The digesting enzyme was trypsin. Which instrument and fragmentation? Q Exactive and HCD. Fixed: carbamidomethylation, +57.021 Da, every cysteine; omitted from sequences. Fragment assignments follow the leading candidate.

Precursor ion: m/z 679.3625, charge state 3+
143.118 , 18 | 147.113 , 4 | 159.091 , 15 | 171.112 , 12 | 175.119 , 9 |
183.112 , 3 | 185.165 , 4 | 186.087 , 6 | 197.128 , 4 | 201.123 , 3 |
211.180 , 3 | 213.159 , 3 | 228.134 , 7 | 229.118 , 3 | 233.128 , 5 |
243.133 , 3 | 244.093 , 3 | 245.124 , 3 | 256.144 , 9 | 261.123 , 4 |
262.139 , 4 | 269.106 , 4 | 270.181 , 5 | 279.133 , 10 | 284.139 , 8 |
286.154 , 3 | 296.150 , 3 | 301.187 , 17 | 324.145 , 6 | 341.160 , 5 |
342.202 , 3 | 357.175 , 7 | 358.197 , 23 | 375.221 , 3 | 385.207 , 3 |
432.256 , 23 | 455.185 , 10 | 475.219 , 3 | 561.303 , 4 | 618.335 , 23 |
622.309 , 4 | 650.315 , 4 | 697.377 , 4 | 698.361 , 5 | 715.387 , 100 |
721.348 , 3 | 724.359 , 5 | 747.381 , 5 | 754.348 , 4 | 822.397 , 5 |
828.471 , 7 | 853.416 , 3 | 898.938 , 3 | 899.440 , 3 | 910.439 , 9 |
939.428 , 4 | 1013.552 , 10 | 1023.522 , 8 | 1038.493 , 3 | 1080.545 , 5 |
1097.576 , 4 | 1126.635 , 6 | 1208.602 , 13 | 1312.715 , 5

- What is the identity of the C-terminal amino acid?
  The residue is arginine (R).

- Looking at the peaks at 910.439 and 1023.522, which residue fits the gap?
  Gap of 113.083 observed, consistent with residue mass 113.084 for leucine or isoleucine (L/I).

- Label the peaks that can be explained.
  175.119: y_1 | 432.256: y_4 | 618.335: y_5 | 715.387: y_6 | 358.197: y_6++ | 828.471: y_7 | 1013.552: y_9 | 1126.635: y_10 | 1312.715: y_11 | 171.112: b_2 | 270.181: b_3 | 724.359: b_6 | 910.439: b_7 | 1023.522: b_8 | 1080.545: b_9 | 1208.602: b_10 | 245.124: y_2-NH3 | 697.377: y_6-H2O | 698.361: y_6-NH3 | 143.118: a_2 | 183.112: internal-LS-H2O | 185.165: internal-IV-CO | 186.087: internal-GQ | 201.123: internal-LS | 213.159: internal-IV | 256.144: internal-PW-CO | 269.106: internal-MH | 284.139: internal-PW | 286.154: internal-VW | 296.150: internal-HW-CO | 324.145: internal-HW | 341.160: internal-PWG | 455.185: internal-WMH | 159.091: immonium W

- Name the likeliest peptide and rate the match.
  GIVWMHWLGQLPWGLSR (very strong)
Likely also present: LNEVPYVDM[Oxidation]TLWWLDK [z=3] - 147.113: y_1 | 228.134: b_2 | 262.139: y_2 | 357.175: b_3 | 375.221: y_3 | 561.303: y_4 | 747.381: y_5